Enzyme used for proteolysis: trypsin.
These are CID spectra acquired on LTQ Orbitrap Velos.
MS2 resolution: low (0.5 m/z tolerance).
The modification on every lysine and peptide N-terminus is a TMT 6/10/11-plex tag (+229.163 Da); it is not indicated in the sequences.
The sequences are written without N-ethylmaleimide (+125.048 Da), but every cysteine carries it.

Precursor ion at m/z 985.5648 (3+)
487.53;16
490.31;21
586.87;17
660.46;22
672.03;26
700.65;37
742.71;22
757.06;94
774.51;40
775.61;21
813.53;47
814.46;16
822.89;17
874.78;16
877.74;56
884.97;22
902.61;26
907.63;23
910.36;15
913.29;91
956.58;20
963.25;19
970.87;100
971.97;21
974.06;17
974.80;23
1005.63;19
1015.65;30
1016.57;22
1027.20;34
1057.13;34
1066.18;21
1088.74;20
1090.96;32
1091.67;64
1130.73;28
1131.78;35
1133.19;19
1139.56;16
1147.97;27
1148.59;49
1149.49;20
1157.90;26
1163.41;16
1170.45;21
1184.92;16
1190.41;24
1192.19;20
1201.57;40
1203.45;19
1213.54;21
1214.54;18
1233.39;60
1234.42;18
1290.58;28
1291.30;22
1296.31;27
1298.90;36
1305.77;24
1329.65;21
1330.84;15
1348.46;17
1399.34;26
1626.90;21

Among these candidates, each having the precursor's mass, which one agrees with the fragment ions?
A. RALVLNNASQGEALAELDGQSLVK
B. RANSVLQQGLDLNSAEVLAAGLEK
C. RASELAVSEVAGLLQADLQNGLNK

Selected: C, RASELAVSEVAGLLQADLQNGLNK. For the b and y ions, the match counts are 3 for A, 6 for B and 23 for C.

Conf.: confident
Peak assignments: {"970.87": "b17^2+", "757.06": "b13^2+", "913.29": "b16^2+", "1233.39": "b22^2+", "877.74": "b15^2+", "1148.59": "b20^2+", "813.53": "b14^2+", "774.51": "y5", "1201.57": "y9", "700.65": "b12^2+", "1027.20": "b18^2+", "1090.96": "b19^2+", "1015.65": "y7", "1130.73": "y8", "1290.58": "b23^2+", "902.61": "y6", "672.03": "b11^2+", "1016.57": "y7 isotope", "660.46": "y4", "1329.65": "y10", "490.31": "y2", "775.61": "y5 isotope", "956.58": "b7 or y16^2+", "586.87": "b9^2+", "1330.84": "y10 isotope"}